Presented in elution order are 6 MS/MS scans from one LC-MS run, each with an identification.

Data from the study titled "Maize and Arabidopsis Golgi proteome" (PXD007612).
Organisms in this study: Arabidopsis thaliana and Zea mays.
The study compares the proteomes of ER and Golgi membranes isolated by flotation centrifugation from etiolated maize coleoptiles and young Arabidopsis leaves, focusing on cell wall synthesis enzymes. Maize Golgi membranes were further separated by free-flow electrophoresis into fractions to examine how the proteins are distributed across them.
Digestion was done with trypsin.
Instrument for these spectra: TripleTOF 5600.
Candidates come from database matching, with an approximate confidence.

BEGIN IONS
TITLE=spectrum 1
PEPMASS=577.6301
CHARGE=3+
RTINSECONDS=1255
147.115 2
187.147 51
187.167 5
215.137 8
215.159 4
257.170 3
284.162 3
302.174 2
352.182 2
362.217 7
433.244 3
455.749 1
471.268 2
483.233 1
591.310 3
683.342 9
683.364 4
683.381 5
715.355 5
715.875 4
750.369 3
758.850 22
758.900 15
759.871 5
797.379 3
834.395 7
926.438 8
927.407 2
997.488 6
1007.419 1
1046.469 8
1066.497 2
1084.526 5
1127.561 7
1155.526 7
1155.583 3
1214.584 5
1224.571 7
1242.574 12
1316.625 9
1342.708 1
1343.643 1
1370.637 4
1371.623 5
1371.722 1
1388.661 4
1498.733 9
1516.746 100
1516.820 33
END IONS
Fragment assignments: 147.115 -> y1 | 187.147 -> a2 | 215.137 -> b2 | 284.162 -> b3-H2O | 302.174 -> b3 | 362.217 -> y3 | 433.244 -> y4 | 471.268 -> internal-SINR | 483.233 -> internal-NRPD | 591.310 -> y6 | 715.355 -> y14^2 | 750.369 -> y15-NH3^2 | 758.850 -> y15^2 | 834.395 -> y9 | 1046.469 -> y11 | 1316.625 -> y13 | 1498.733 -> y15-H2O | 1516.746 -> y15
Peptide: TISINRPDGGEASASQK
Confidence: 99%
Intensity explained: 59%
Bonds covered: 9 of 16
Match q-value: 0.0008

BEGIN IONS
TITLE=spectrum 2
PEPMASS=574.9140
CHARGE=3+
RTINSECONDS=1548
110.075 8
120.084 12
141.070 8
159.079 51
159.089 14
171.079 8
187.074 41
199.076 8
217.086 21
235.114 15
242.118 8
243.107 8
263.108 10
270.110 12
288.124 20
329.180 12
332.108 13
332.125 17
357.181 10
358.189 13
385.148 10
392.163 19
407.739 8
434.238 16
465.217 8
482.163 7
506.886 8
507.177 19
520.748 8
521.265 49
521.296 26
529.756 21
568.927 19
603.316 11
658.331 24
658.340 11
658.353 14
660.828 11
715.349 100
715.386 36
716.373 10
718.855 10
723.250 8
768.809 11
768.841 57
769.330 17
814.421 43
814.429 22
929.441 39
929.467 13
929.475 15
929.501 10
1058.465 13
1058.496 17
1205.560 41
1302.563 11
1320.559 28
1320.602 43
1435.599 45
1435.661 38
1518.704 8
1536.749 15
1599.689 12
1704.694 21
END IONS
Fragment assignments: 110.075 -> H immonium | 120.084 -> F immonium | 159.079 -> a2 | 187.074 -> b2 | 199.076 -> internal-TD-H2O | 217.086 -> internal-TD | 235.114 -> internal-DF-CO | 263.108 -> internal-DF | 270.110 -> b3-H2O | 288.124 -> b3 | 329.180 -> y3-H2O | 332.108 -> internal-TDD | 358.189 -> y7^2 | 385.148 -> b4-H2O | 434.238 -> y4 | 465.217 -> y9^2 | 507.177 -> internal-DDFE | 520.748 -> y10-H2O^2 | 521.265 -> y5 | 529.756 -> y10^2 | 568.927 -> parent-H2O^3 | 658.331 -> y6 | 715.349 -> y7 | 768.841 -> y14^2 | 769.330 -> y14^2 13C | 814.421 -> y8 | 929.441 -> y9 | 1058.496 -> y10 | 1205.560 -> y11 | 1302.563 -> y12-H2O | 1320.602 -> y12 | 1435.599 -> y13 | 1518.704 -> y14-H2O
Peptide: DATDDFEDVGHSSTAR
Confidence: 99%
Intensity explained: 65%
Bonds covered: 11 of 15
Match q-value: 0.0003

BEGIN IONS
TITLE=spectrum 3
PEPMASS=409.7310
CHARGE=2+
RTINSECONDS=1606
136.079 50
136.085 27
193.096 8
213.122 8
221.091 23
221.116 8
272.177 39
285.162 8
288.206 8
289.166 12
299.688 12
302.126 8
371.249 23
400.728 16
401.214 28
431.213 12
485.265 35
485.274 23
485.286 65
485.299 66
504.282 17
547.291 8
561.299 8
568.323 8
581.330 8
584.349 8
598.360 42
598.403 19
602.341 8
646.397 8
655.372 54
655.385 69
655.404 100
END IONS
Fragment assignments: 136.079 -> Y immonium | 193.096 -> a2 | 221.091 -> b2 | 272.177 -> y2 | 285.162 -> internal-GIN | 299.688 -> y5^2 | 371.249 -> y3 | 400.728 -> parent-H2O^2 | 401.214 -> parent-NH3^2 | 485.286 -> y4 | 547.291 -> b5 | 581.330 -> y5-NH3 | 598.360 -> y5 | 655.385 -> y6
Peptide: YGINVPR
Confidence: 99%
Intensity explained: 48%
Bonds covered: 5 of 6
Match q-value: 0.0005

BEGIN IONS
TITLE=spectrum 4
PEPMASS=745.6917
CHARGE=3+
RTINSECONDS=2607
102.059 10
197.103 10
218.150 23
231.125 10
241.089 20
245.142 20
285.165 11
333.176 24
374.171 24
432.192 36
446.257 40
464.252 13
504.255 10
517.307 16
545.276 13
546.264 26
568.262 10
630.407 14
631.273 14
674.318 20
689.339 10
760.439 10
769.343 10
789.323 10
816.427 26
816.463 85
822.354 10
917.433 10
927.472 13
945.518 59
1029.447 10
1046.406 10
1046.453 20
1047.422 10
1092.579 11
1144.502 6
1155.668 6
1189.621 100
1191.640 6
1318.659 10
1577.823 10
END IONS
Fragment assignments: 102.059 -> E immonium | 218.150 -> y2 | 285.165 -> b3 | 333.176 -> y3 | 374.171 -> internal-EPF | 432.192 -> b4 | 446.257 -> y4 | 464.252 -> y9-H2O^2 | 545.276 -> b5 | 630.407 -> y6 | 631.273 -> internal-PFEGEA | 674.318 -> b6 | 789.323 -> b7 | 816.463 -> y8 | 917.433 -> b8 | 927.472 -> y9-H2O | 945.518 -> y9 | 1029.447 -> b9-NH3 | 1046.453 -> b9 | 1092.579 -> y10 | 1189.621 -> y11 | 1318.659 -> y12
Peptide: VNAM(+15.99)IEDQEPFEGEALLDAK
Confidence: 99%
Intensity explained: 70%
Bonds covered: 14 of 19
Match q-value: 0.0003

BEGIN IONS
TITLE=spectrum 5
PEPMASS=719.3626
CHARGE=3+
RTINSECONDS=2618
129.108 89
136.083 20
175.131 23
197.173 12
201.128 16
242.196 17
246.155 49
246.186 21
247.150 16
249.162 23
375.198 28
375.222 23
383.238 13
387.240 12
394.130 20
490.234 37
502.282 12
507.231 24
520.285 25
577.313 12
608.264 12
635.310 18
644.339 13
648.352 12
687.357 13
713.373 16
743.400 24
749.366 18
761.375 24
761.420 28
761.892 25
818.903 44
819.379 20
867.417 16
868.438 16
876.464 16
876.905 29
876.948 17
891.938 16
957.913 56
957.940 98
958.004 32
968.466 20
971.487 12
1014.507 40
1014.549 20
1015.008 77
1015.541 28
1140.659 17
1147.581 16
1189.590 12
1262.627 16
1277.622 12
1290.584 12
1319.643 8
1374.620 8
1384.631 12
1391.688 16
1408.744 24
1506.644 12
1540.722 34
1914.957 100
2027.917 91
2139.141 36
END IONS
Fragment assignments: 242.196 -> b2 | 246.155 -> y2 | 375.198 -> y3 | 387.240 -> b3-H2O | 394.130 -> internal-YDD | 490.234 -> y4 | 502.282 -> b4-H2O | 520.285 -> b4 | 635.310 -> b5 | 713.373 -> parent-H2O^3 | 761.375 -> y13^2 | 818.903 -> y14^2 | 867.417 -> y15-H2O^2 | 957.940 -> y16^2 | 1014.507 -> y17^2 | 1015.008 -> y17^2 13C | 1189.590 -> y10-NH3 | 1290.584 -> y11-NH3 | 1391.688 -> y12-NH3 | 1408.744 -> y12 | 1914.957 -> y16 | 2027.917 -> y17
Peptide: KLYDDLTTGFRNLEDEAR
Confidence: 90%
Intensity explained: 47%
Bonds covered: 8 of 17
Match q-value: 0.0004

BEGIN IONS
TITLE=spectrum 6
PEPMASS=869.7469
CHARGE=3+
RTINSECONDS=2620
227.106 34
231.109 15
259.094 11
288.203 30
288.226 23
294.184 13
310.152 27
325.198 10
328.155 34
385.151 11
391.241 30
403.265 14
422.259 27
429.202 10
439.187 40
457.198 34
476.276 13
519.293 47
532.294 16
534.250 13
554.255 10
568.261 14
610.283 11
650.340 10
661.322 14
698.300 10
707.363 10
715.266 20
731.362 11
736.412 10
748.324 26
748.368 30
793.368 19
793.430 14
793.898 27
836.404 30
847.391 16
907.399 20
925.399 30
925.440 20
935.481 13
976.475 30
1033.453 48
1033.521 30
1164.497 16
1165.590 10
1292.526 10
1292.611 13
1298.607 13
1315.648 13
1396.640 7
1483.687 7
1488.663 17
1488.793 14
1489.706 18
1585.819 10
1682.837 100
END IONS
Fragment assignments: 227.106 -> internal-EP | 259.094 -> b2 | 288.203 -> y2 | 294.184 -> internal-PPV | 328.155 -> a3 | 391.241 -> internal-PPPV | 457.198 -> internal-EPET | 519.293 -> internal-PPPVQ | 532.294 -> y4 | 554.255 -> internal-PETEP | 650.340 -> internal-PPPVQM | 661.322 -> y5 | 715.266 -> b6 | 748.368 -> y6 | 793.368 -> y14^2 | 847.391 -> y7 | 907.399 -> b8-H2O | 925.399 -> b8 | 976.475 -> y8 | 1033.453 -> y9 | 1164.497 -> y10 | 1292.611 -> y11 | 1315.648 -> b12 | 1488.663 -> y13 | 1682.837 -> y15
Peptide: EEPETEPLPPPVQMGEVSEEDLR
Confidence: 99%
Intensity explained: 56%
Bonds covered: 14 of 22
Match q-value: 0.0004